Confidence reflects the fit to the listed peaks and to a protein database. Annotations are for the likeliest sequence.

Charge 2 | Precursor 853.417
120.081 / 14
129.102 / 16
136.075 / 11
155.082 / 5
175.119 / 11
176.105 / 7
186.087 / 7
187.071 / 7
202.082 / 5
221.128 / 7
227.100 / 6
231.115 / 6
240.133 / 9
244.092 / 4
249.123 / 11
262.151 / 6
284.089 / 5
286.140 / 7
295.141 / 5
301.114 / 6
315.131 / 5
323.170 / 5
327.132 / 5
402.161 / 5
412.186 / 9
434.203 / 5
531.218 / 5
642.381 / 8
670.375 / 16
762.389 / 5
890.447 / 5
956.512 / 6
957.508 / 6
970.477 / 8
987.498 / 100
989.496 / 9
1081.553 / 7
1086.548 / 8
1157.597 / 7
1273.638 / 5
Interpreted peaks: 987.498 [y10], 120.081 [immonium F], 249.123 [b2], 175.119 [y1], 970.477 [y10-NH3], 221.128 [a2], 186.087 [GQ internal], 187.071 [DA internal], 1157.597 [y12], 286.140 [DAV internal], 301.114 [GQD internal], 231.115 [b2-H2O], 762.389 [y7], 434.203 [b4], 315.131 [QDA internal], 890.447 [y9], 155.082 [PG internal], 531.218 [b5-H2O], 402.161 [TGQD internal], 244.092 [QD internal]
Peptide call: FTGQDAVPGASAAWTAR - confident
Observed mass: 1704.819 Da
Order not fixed by the main ion series: F1-T2, G3-Q4, A6-V7, G9-A10, S11-A16

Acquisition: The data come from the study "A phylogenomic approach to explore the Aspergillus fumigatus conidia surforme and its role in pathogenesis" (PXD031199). Sample details: material: conidial surface peptides (trypsin shaving); medium: potato dextrose agar. The enzyme used for digestion was trypsin. Instrument = Q Exactive HF.